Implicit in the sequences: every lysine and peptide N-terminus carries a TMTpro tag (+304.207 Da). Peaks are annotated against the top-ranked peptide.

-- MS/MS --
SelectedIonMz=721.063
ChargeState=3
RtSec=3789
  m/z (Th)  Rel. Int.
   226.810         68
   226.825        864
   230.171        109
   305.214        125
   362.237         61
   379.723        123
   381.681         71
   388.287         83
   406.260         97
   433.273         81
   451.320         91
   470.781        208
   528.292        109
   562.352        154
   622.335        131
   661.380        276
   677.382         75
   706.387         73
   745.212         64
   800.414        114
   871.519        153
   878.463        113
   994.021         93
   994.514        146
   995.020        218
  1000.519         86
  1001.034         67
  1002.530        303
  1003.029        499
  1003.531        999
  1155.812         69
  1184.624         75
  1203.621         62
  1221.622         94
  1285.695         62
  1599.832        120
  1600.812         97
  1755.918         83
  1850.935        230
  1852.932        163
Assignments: 470.781 (y5++); 528.292 (y6++); 1184.624 (y7); 1599.832 (y11); 800.414 (y11++); 1755.918 (y13); 878.463 (y13++); 406.260 (b1); 562.352 (b3); 1221.622 (b9); 994.021 (b13++); 1203.621 (b9-H2O); 305.214 (whole tag); 994.514 (b13++ M+1); 995.020 (b13++ M+2)
Call: TGVSNTLEN(deam)EFKGR
Probability correct: 70%
Runners-up: other (confidence 30%)
Precursor neutral mass: 2160.167 Da

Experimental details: enzyme=trypsin. Instrument for these spectra: Orbitrap Fusion Lumos.